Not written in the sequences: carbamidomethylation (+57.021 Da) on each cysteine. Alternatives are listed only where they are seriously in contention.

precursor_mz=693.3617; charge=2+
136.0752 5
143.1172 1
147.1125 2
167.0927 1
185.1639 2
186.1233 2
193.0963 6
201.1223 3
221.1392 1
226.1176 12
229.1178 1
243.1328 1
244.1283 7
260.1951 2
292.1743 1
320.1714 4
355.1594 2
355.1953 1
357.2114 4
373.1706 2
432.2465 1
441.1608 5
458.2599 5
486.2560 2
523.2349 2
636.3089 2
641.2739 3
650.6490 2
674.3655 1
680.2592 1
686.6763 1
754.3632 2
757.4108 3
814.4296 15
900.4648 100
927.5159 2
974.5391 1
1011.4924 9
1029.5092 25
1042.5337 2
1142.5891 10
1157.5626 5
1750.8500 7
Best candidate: GSVLEPEGT[Formyl]VEIK (strong, 85%)
Modifications: formylation on T9
Molecular formula: C60H100N14O23
Precursor error: +0.2 ppm
Cleavages seen: 6 of 12
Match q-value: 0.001
Source protein: Acetyl-CoA carboxylase 1 (Acaca, Q5SWU9)
Neutral mass: 1384.709 Da
Stretches of unproven order: G1-V3, P6-E7, G8-E11
Peak assignments: {"147.1125": "y1", "201.1223": "int(T[Formyl]V-28)", "226.1176": "b3-18", "229.1178": "int(T[Formyl]V)", "243.1328": "int(LE)", "244.1283": "b3", "260.1951": "y2", "357.2114": "b4", "458.2599": "a5", "486.2560": "b5", "641.2739": "int(PEGT[Formyl]VE)", "674.3655": "y6", "900.4648": "y8", "1011.4924": "y9-18", "1029.5092": "y9", "1142.5891": "y10"}

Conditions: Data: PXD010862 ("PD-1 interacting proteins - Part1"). Sample origin: Mus musculus. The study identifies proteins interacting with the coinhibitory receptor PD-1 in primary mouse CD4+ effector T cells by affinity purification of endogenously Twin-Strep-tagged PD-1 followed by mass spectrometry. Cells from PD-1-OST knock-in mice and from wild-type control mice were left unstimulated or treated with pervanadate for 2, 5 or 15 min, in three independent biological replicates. Experimental condition: material: CD4+ effector T cells; extract: Strep-Tactin affinity purification of PD-1 complexes. Digestion enzyme: trypsin. Instrument used: Orbitrap Fusion Lumos. Where isotope peaks gave a fragment's charge, it was converted to its singly charged m/z.